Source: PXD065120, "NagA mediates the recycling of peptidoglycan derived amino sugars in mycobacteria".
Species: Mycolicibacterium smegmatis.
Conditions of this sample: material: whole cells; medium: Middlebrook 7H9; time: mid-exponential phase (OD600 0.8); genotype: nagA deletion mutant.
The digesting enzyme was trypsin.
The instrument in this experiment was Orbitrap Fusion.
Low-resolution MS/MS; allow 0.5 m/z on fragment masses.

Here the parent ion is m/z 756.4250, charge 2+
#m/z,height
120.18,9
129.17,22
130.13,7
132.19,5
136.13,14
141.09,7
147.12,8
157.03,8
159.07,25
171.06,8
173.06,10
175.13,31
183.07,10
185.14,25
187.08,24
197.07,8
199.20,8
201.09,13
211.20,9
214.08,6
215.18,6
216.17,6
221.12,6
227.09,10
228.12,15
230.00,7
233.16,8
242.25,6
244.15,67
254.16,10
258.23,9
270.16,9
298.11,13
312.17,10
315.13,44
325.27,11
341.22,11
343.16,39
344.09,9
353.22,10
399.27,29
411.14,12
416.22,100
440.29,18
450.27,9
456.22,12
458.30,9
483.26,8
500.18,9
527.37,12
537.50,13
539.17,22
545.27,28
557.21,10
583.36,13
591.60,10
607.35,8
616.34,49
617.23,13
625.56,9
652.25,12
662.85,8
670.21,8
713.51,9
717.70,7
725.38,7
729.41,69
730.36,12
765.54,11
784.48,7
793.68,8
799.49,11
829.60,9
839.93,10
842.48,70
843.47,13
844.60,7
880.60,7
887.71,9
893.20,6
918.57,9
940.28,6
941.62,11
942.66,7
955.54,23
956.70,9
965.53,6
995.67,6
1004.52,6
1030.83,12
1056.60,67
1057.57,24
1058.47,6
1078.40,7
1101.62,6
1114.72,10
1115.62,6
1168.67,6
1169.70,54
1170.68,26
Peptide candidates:
- DAGVLTLLLAEPGSR (confident)
PTMs: none | Bond coverage: 11 of 14 | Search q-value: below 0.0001 | Measured neutral mass: 1510.835 Da | Order not shown by the fragments: D1-A2, P12-S14
Explained peaks:
- y1-H2O+, 157.03
- a2+, 159.07
- y1+, 175.13
- b2+, 187.08
- b3+, 244.15
- a4+, 315.13
- b4+, 343.16
- y4+, 416.22
- b5+, 456.22
- y5+, 545.27
- b6+, 557.21
- y6+, 616.34
- y6+ M+1, 617.23
- y7+, 729.41
- y7+ M+1, 730.36
- b8-H2O+, 765.54
- y8+, 842.48
- y8+ M+1, 843.47
- y9+, 955.54
- y9+ M+1, 956.70
- y10+, 1056.60
- y10+ M+1, 1057.57
- y11+, 1169.70
- y11+ M+1, 1170.68